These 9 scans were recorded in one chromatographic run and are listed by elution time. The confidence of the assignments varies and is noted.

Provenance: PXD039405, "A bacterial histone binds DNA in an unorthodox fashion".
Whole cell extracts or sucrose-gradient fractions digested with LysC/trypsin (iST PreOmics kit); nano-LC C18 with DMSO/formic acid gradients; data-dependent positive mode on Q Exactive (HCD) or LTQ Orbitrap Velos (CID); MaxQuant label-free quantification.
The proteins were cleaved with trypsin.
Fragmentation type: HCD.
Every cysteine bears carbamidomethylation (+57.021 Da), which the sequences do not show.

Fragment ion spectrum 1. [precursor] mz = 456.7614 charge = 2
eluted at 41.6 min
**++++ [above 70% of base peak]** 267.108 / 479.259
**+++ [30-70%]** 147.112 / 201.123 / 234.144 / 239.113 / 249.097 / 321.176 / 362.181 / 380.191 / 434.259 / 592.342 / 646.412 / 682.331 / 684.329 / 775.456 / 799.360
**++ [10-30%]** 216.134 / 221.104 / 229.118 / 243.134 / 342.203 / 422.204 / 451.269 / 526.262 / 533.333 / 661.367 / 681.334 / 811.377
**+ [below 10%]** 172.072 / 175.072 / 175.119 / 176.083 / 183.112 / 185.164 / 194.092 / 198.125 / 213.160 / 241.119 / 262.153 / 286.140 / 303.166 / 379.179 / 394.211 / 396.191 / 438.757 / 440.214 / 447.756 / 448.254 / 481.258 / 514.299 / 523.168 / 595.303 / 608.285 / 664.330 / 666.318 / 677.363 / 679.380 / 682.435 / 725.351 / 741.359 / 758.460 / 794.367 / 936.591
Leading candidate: HELVISSK
Confidence in the match: 0.99
Close rivals: n/a
Monoisotopic mass: 911.5076 Da
Matched intensity: 68%
Cleavages seen: 7 of 7
Measured neutral mass: 911.508 Da
Fragment matches:
b2	267.108
b4	479.259
y3	321.176
y6	646.412
y7	775.456
b3	380.191
y1	147.112
y2	234.144
a2	239.113
int. IS	201.123
b3-H2O	362.181
y4	434.259
b2-H2O	249.097
b5	592.342
int. ELV	342.203
int. EL	243.134
y5	533.333
y2-H2O	216.134
b6-H2O	661.367
a4	451.269
int. IS-H2O	183.112
b6	679.380
int. LV	213.160
prec-H2O++	447.756
int. LV-CO	185.164
int. SS	175.072
y3-H2O	303.166

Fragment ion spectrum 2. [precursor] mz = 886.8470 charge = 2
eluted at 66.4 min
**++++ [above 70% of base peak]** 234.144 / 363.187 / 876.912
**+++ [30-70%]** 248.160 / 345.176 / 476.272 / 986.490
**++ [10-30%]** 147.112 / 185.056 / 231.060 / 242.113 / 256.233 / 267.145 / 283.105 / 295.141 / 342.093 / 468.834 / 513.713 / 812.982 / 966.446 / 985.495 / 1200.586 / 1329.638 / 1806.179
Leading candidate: DDEGNEM(+15.99)EM(+15.99)DVIESK
Confidence in the match: 0.90
Close rivals: n/a
Monoisotopic mass: 1771.6764 Da
Matched intensity: 52%
Cleavages seen: 6 of 14
Measured neutral mass: 1771.679 Da
Fragment matches:
y2	234.144
y3	363.187
y3-H2O	345.176
y4	476.272
b2	231.060
y8	966.446
y1	147.112
b3-H2O	342.093

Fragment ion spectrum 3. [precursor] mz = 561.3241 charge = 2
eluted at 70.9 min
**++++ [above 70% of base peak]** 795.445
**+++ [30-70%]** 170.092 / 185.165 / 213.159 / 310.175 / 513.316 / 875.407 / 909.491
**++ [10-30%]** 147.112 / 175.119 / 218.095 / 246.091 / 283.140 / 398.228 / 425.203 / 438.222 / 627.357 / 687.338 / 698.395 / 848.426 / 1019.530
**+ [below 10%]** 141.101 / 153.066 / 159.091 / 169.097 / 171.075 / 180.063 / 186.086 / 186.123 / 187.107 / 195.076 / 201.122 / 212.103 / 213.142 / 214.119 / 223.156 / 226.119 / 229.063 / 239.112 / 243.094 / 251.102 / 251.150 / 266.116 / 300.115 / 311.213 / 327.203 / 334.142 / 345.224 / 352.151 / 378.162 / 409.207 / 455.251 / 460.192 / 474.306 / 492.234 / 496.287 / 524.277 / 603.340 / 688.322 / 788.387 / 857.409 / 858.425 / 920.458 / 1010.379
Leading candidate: IVNPANPAGLR
Confidence in the match: 0.99
Close rivals: n/a
Monoisotopic mass: 1120.6353 Da
Matched intensity: 59%
Cleavages seen: 7 of 10
Measured neutral mass: 1120.634 Da
Fragment matches:
y8	795.445
y9	909.491
a2	185.165
y5	513.316
b3-NH3	310.175
b2	213.159
y6	627.357
y8++	398.228
int. NPA	283.140
y7	698.395
y1	175.119
int. NP	212.103
b3	327.203
int. VN	214.119
y3	345.224
int. PA	169.097
y5-NH3	496.287
y9++	455.251
int. PA-CO	141.101
int. PAG	226.119
int. VN-CO	186.123
int. AN	186.086

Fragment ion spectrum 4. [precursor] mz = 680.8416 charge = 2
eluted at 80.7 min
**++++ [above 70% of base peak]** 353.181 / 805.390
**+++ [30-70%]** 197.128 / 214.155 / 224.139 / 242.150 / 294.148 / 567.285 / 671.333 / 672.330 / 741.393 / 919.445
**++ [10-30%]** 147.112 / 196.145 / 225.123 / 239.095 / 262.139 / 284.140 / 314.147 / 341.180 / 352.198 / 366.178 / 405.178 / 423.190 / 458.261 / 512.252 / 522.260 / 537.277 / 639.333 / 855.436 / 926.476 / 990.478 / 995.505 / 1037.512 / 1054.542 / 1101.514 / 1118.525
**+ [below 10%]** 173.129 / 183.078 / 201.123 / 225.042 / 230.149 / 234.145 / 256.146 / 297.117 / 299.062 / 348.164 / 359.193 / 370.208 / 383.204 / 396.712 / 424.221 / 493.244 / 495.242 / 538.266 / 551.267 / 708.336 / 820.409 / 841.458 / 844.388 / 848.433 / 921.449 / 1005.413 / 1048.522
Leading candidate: QLQANPWVEM(+15.99)K with an M+1 precursor
Confidence in the match: 0.90
Close rivals: n/a
Monoisotopic mass: 1358.6653 Da
Matched intensity: 68%
Cleavages seen: 9 of 10
Measured neutral mass: 1359.669 Da (M+1 peak)
Fragment matches:
y6	805.390
b3-NH3	353.181
a2	214.155
y6-CH4SO	741.393
y2	294.148
b2	242.150
y7	919.445
prec-H2O++	671.333
b2-H2O	224.139
b2-NH3	225.123
y3-H2O	405.178
y4	522.260
y9	1118.525
y8-CH4SO	926.476
y8	990.478
y3	423.190
y1	147.112
b3-H2O	352.198
b5-H2O	537.277
int. PW	284.140
y7-CH4SO	855.436
int. PWVE	512.252
int. QAN	314.147
y9-NH3	1101.514
y4-CH4SO	458.261
b9-H2O	1048.522
y3-CH4SO	359.193
y2-CH4SO	230.149
b5-NH3	538.266
b4-NH3	424.221
b3	370.208
b7-H2O	820.409
y5	708.336
int. PW-CO	256.146

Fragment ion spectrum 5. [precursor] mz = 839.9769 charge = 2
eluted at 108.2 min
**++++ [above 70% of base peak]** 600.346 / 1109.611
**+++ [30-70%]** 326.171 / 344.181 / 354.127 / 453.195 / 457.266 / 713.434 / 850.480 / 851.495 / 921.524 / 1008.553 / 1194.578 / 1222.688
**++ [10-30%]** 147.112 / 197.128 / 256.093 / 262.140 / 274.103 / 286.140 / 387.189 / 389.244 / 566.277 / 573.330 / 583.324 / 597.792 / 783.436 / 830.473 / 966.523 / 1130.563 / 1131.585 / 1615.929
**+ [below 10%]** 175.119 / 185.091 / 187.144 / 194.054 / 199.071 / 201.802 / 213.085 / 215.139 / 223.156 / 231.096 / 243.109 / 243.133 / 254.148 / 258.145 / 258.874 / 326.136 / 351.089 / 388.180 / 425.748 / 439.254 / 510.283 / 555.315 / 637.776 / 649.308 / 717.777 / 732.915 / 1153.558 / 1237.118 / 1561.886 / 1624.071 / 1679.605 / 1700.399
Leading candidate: LTELLTSAHIPNLTR
Confidence in the match: 0.99
Close rivals: n/a
Monoisotopic mass: 1677.9414 Da
Matched intensity: 56%
Cleavages seen: 12 of 14
Measured neutral mass: 1677.939 Da
Fragment matches:
y5	600.346
y10	1109.611
y7	850.480
y9	1008.553
b3	344.181
y8	921.524
y11	1222.688
b4	457.266
b3-H2O	326.171
y6	713.434
b9	966.523
b2-H2O	197.128
y5-NH3	583.324
y14++	783.436
y3	389.244
y13++	732.915
b2	215.139
b4-H2O	439.254
a2	187.144
int. EL	243.133
y7++	425.748
y1	175.119
int. TE-H2O	213.085
int. TE	231.096

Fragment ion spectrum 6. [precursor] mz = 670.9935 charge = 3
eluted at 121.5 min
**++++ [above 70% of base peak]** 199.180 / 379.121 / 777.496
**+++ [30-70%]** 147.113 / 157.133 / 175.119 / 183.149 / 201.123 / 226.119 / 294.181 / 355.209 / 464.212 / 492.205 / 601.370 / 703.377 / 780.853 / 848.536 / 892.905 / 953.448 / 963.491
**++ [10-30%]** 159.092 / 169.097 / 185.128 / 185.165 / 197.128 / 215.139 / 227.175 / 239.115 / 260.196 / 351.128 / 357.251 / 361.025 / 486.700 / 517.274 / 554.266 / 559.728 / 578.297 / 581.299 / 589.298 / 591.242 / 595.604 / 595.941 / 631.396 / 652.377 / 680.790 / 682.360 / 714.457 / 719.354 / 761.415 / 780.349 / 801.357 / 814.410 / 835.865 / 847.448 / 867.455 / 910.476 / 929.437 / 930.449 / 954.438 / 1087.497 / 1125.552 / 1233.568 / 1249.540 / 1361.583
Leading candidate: ILPQYSDHQDFIEMFK
Confidence in the match: 0.90
Close rivals: n/a
Monoisotopic mass: 2009.9557 Da
Matched intensity: 24%
Cleavages seen: 7 of 15
Measured neutral mass: 2009.959 Da
Fragment matches:
a2	199.180
y1	147.113
y14++	892.905
y12++ 13C	780.853
y2	294.181
y12++	780.349
b2	227.175
y14+++ 13C	595.941
y6	814.410
y14+++	595.604
y13-NH3++	835.865
y7	929.437
y4	554.266

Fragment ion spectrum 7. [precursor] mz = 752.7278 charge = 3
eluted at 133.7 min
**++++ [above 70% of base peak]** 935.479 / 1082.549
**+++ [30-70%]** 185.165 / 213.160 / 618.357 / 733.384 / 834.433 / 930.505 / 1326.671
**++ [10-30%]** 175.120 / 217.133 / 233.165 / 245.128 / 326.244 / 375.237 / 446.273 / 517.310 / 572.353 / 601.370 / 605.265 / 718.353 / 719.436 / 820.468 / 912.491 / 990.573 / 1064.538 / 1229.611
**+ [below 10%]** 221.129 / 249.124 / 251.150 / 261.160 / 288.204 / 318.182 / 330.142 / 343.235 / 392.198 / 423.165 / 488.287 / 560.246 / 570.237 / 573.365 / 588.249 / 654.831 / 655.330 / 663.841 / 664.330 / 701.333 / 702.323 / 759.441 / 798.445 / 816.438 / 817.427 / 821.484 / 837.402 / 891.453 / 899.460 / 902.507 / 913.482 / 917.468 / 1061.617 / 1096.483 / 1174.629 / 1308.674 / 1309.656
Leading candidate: LVIFGAGTGNPFFTTDTAASLR
Confidence in the match: 0.70
Close rivals: IVIFGAGTGNPFFTTDTAASLR (0.25)
Measured neutral mass: 2255.162 Da
Fragment matches for the leading candidate:
y10	1082.549
y9	935.479
b2	213.160
y8	834.433
y6	618.357
y7	733.384
a2	185.165
b10	930.505
y12	1326.671
int. PF-CO	217.133
y5	517.310
y4	446.273
b3	326.244
y1	175.120
int. PF	245.128
y10-H2O	1064.538
y3	375.237
y11	1229.611
b6	601.370
int. IF-CO	233.165
b10-H2O	912.491
y9-H2O	917.468
int. PFF	392.198
b10-NH3	913.482
int. GTGN	330.142
int. IFG	318.182
int. FT	249.124
y12-NH3++	655.330
y12++	663.841
a10	902.507
y12-H2O++	654.831
int. IF	261.160
b8	759.441
int. FT-CO	221.129
b9-H2O	798.445
b12	1174.629
y2	288.204

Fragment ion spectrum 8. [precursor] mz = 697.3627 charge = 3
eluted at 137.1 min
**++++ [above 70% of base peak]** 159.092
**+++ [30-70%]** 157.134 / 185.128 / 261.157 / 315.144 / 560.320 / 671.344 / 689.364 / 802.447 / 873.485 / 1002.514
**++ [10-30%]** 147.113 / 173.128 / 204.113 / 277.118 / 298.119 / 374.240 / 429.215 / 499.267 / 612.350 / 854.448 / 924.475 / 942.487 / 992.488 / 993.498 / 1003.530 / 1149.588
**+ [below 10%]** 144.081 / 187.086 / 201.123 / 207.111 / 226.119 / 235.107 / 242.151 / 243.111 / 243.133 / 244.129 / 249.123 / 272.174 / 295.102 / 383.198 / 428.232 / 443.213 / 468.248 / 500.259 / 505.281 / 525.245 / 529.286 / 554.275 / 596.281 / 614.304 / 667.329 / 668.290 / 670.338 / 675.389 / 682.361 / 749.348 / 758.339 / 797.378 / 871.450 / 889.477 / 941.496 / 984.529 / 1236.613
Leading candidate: ALWQLNQSFEAIEWLNK
Confidence in the match: 0.99
Close rivals: n/a
Monoisotopic mass: 2089.0633 Da
Matched intensity: 72%
Cleavages seen: 13 of 16
Measured neutral mass: 2089.066 Da
Fragment matches:
imm W	159.092
y2	261.157
y7	873.485
int. WQ	315.144
y5	689.364
y4	560.320
y6	802.447
a2	157.134
y8	1002.514
b2	185.128
y5-H2O	671.344
y3	374.240
b5	612.350
b4	499.267
y1	147.113
int. FE	277.118
int. IEW	429.215
y9	1149.588
b7	854.448
int. SF	235.107
y2-NH3	244.129
b8	941.496
int. EAIE	443.213
y8-H2O	984.529
int. QL	242.151
y10	1236.613
int. FE-CO	249.123
int. IE	243.133
int. LWQ	428.232
int. SF-CO	207.111

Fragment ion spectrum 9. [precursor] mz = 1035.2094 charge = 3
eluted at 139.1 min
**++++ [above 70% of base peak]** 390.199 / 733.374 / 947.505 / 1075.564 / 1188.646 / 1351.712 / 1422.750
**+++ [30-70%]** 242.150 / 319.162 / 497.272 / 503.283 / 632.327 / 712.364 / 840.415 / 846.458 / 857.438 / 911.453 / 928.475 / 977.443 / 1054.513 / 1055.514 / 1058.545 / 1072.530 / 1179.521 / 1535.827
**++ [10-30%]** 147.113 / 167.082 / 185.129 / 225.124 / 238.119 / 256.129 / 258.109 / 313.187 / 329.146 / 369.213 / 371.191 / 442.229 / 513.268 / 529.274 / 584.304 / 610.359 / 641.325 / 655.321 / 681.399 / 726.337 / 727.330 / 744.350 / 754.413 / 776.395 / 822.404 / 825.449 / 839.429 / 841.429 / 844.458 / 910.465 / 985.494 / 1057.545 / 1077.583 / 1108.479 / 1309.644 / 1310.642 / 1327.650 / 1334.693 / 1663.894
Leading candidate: LQEASNTLAGSPSALQLAYLQTLTEIAGDK
Confidence in the match: 0.99
Close rivals: n/a
Monoisotopic mass: 3102.6085 Da
Matched intensity: 82%
Cleavages seen: 23 of 29
Measured neutral mass: 3102.606 Da
Fragment matches:
y12	1351.712
y9	947.505
y10	1075.564
y11	1188.646
y13	1422.750
y7	733.374
y4	390.199
b2	242.150
y8	846.458
y3	319.162
y6	632.327
y10-NH3	1058.545
int. PSALQ	497.272
y5	503.283
b11	1072.530
b11-H2O 13C	1055.514
b9-NH3	911.453
b9	928.475
b11-H2O	1054.513
y14	1535.827
b8	857.438
b8-NH3	840.415
b3	371.191
int. PSALQL	610.359
b7	744.350
int. ALQ	313.187
int. PSA-H2O	238.119
b8-H2O	839.429
b4	442.229
int. PSA	256.129
y10-H2O	1057.545
b14-H2O 13C	1310.642
y15	1663.894
y1	147.113
b7-H2O	726.337
int. PSAL	369.213
int. QE	258.109
b14	1327.650
b7-NH3	727.330
b10	985.494
b9-H2O	910.465
int. QEA	329.146
b14-H2O	1309.644
int. LA	185.129
b2-NH3	225.124
y12-NH3	1334.693